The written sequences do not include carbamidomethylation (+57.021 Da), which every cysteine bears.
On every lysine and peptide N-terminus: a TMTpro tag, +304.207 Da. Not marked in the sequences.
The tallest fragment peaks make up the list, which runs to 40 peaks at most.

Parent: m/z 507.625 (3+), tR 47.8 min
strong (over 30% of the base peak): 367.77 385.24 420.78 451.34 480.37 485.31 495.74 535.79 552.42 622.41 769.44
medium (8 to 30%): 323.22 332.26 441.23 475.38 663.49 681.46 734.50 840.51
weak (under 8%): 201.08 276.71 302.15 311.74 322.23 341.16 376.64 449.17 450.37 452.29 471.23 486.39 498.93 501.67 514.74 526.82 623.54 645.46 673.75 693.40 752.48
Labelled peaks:
y(1): 451.34
y(2): 552.42
y(2)++: 276.71
y(3): 681.46
y(4): 752.48
y(5)++: 450.37
b(2): 475.38
b(3): 622.41
b(4): 769.44
b(4)++: 385.24
b(5): 840.51
b(5)++: 420.78
b(6)++: 485.31
b(7)++: 535.79
y(3)-H2O: 663.49
y(4)-H2O: 734.50
y(5)-H2O++: 441.23
b(7)-H2O++: 526.82
y(1) 13C: 452.29
b(3) 13C: 623.54
Peptide call: AVFM(ox)AETK
Certainty: very high, 99%
Could also be: n/a
Monoisotopic mass: 1519.8565 Da | Explained intensity: 73% | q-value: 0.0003 | Organism: Homo sapiens | Observed mass: 1519.853 Da | Residues whose order the peaks leave open: A1-V2

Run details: Material from Homo sapiens was analysed. Sample details: strain: HEK293T; material: cell lysate, soluble fraction after heating; treatment: thermal gradient 42-62 °C (PISA); fraction: 2. The proteins had been digested by trypsin. Instrument: Orbitrap Eclipse (fragmentation by CID). Fragment tolerance: 0.5 m/z.